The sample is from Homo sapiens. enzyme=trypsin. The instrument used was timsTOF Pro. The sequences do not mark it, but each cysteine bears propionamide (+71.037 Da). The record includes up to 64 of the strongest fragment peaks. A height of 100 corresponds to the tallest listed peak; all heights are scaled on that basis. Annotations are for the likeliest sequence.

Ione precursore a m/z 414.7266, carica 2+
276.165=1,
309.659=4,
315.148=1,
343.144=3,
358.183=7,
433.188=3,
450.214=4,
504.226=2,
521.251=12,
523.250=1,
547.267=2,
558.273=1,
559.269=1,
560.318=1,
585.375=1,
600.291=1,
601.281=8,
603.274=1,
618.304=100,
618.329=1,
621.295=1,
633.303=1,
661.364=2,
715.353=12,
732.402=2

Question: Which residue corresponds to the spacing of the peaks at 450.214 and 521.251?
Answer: For a gap of 71.037, the match is alanine (A), with residue mass 71.037.

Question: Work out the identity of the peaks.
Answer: y2 +TR at 276.165; y3 +C at 450.214; y4 +A at 521.251; y5 +P at 618.304; y5(2+) at 309.659; y6 +P at 715.353; y6(2+) at 358.183; y3-NH3 at 433.188; y4-NH3 at 504.226; y5-H2O at 600.291; y5-NH3 at 601.281; internal PAC at 343.144

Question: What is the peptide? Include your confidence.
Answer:
- LPPACTR | 99%

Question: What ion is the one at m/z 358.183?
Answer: The m/z 358.183 peak is y6(2+), meaning the last 6 residues (PPACTR), charge 2+.